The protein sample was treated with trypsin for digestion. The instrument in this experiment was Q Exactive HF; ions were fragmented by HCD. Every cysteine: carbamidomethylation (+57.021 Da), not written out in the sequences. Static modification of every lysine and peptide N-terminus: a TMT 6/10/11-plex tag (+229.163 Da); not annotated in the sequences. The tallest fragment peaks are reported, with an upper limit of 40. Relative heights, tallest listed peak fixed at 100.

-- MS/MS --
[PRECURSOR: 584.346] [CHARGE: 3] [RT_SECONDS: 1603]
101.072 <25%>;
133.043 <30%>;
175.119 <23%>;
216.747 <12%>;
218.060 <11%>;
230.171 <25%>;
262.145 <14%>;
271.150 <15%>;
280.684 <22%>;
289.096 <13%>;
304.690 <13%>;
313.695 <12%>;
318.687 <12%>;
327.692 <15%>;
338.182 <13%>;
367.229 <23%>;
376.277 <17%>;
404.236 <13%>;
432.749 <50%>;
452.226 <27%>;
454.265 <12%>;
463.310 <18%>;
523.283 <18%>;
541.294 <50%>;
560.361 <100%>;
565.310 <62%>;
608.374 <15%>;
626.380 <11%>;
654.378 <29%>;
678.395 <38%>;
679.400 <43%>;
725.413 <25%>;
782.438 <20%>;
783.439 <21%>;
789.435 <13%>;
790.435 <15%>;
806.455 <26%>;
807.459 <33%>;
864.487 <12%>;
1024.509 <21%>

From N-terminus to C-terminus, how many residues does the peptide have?
12 residues in total.

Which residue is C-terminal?
K, that is, lysine.

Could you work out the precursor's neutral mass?
1750.016 Da; that is (m/z − 1.00728) times 3.

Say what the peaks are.
  376.277 y1
  463.310 y2
  560.361 y3
  280.684 y3^2
  367.229 b1
  608.374 b3
  304.690 b3^2
  679.400 b4
  807.459 b5
  404.236 b5^2
  864.487 b6
  432.749 b6^2
  790.435 b5-NH3
  101.072 immonium Q
  230.171 tag ion

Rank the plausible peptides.
HLQAQGVEVPSK
Reliability: 99%
Could also be: n/a
Further peaks fit a co-eluting peptide: HSSLAGCQIINYR (3+, m/z 583.31): y1 175.119, y2 338.182, y3 452.226, b2 454.265, b3 541.294, y4 565.310, b4 654.378, y5 678.395, b5 725.413, b6 782.438, y6 806.455